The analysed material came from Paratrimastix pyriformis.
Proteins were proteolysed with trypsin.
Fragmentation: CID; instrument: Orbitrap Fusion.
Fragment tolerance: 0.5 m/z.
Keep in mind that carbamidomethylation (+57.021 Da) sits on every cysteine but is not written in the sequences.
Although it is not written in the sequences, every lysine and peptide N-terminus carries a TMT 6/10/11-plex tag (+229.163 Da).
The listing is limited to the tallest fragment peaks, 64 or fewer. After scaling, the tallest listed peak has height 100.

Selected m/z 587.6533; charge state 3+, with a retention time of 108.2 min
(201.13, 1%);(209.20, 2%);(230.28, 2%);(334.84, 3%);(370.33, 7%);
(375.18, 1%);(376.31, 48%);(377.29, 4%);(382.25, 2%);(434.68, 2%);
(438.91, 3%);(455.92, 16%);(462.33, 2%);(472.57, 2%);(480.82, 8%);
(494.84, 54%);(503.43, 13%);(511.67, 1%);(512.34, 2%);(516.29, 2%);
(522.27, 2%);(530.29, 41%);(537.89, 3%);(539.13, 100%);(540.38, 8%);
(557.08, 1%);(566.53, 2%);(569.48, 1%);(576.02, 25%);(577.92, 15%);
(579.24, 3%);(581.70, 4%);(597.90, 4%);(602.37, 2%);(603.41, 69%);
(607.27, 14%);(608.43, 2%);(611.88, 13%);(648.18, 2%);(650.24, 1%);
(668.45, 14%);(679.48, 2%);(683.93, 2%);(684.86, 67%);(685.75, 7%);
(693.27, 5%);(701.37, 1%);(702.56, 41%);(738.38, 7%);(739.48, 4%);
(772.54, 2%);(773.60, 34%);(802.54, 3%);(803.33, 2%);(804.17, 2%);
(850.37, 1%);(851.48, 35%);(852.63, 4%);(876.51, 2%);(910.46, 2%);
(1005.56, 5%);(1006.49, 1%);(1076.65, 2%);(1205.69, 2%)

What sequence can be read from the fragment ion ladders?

Neutral precursor mass: 1759.938 Da, from m/z 587.6533 at charge 3+.

y series | from C-terminus | start H2O + H+ (19.018):
y1 376.31: +357.29 = K(+229.16)
y2 539.13: +162.82 = Y
y3 702.56: +163.43 = Y
y4 773.60: +71.04 = A
Mass difference, last y ion to MH+: 987.35 = a gap of unknown composition

b series, N-terminal residue first, counted from a proton (1.007):
b 607.27: +606.26 = a gap of unknown composition
b 738.38: +131.11 = M
b 851.48: +113.10 = L/I

Between the cleavages of b 851.48 and y 773.60, by the precursor mass: 136.87 = H

From these steps alone: [606.26 Da]MLHAYYK. Read L as L or I.

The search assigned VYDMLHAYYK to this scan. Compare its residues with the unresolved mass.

[+229.1629]-VYD weighs 606.322, for the gap of 606.26.
Calculated mass 1759.937 Da; observed 1759.938 Da.

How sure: 99%
Peak annotations:
376.31  y1
377.29  y1 13C
455.92  y5²⁺
494.84  b6²⁺
503.43  y6-H2O²⁺
530.29  b7²⁺
539.13  y2
577.92  y7²⁺
579.24  a3
581.70  precursor-H2O³⁺
607.27  b3
608.43  b3 13C
611.88  b8²⁺
693.27  b9²⁺
702.56  y3
738.38  b4
739.48  b4 13C
773.60  y4
851.48  b5
852.63  b5 13C